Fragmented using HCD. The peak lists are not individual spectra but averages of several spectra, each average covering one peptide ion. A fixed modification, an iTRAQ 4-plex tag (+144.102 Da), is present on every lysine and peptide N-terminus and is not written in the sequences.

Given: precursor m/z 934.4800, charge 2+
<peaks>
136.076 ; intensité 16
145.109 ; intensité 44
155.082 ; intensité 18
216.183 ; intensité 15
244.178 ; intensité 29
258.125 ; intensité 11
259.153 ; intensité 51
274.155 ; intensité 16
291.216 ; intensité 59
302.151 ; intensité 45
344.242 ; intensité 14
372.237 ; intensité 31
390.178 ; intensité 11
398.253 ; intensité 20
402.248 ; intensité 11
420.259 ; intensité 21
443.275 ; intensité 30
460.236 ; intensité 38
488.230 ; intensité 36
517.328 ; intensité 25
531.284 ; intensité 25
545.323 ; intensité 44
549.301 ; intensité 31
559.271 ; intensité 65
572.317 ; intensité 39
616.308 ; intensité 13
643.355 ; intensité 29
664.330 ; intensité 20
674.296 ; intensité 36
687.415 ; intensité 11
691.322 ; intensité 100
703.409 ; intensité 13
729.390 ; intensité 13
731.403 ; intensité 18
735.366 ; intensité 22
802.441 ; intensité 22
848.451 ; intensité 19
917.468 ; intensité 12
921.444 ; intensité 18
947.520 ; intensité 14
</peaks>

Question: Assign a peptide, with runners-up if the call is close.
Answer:
1. NIAEAYDVLADEEK | 0.99

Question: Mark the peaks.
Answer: 136.076 (imm(Y)) | 145.109 (tag ion) | 259.153 (b1) | 291.216 (y1) | 344.242 (a2) | 372.237 (b2) | 402.248 (y2-H2O) | 420.259 (y2) | 443.275 (b3) | 531.284 (y3-H2O) | 549.301 (y3) | 572.317 (b4) | 643.355 (b5) | 664.330 (y4) | 735.366 (y5) | 848.451 (y6) | 921.444 (b7) | 947.520 (y7)

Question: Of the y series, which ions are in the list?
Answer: y1, y2, y3, y4, y5, y6 and y7.

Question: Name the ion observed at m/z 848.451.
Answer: The peak at m/z 848.451 is y6: the last 6 residues (LADEEK), charge 1+.

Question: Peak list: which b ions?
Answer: b1, b2, b3, b4, b5 and b7.